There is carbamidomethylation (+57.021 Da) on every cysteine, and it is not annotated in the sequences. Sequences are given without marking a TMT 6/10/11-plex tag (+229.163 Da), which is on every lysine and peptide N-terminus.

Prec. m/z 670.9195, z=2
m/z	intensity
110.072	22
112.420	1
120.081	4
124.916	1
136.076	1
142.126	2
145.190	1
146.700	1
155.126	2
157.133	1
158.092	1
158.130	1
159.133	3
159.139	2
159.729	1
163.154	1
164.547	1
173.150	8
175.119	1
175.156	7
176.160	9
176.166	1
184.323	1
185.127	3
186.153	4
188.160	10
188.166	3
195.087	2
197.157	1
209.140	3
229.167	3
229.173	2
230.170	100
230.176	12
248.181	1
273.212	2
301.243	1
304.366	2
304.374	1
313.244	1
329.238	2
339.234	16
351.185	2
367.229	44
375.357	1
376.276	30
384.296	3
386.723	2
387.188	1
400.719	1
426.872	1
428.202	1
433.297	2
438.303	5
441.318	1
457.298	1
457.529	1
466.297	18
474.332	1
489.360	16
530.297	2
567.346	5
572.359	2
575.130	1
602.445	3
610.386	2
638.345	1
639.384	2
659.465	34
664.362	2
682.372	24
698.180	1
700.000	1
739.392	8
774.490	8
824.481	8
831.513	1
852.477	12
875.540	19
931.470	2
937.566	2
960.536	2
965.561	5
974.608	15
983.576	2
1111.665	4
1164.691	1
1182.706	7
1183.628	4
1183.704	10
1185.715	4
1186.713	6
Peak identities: [(376.276, "y1"), (489.360, "y2"), (602.445, "y3"), (659.465, "y4"), (774.490, "y5"), (875.540, "y6"), (974.608, "y7"), (367.229, "b1"), (466.297, "b2"), (567.346, "b3"), (682.372, "b4"), (739.392, "b5"), (852.477, "b6"), (965.561, "b7"), (664.362, "b4-H2O"), (339.234, "a1"), (438.303, "a2"), (824.481, "a6"), (937.566, "a7"), (387.188, "int TDGL"), (110.072, "immonium H"), (230.170, "whole tag")]
Peptide: HVTDGLLK
Confidence: secure
Mods: only the fixed ones | Protein's organism: Homo sapiens | Observed mass: 1339.824 Da

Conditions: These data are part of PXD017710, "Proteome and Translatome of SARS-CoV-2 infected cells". Material from Homo sapiens was analysed. Enzyme: trypsin. Fragmentation by HCD; spectra measured on Q Exactive HF.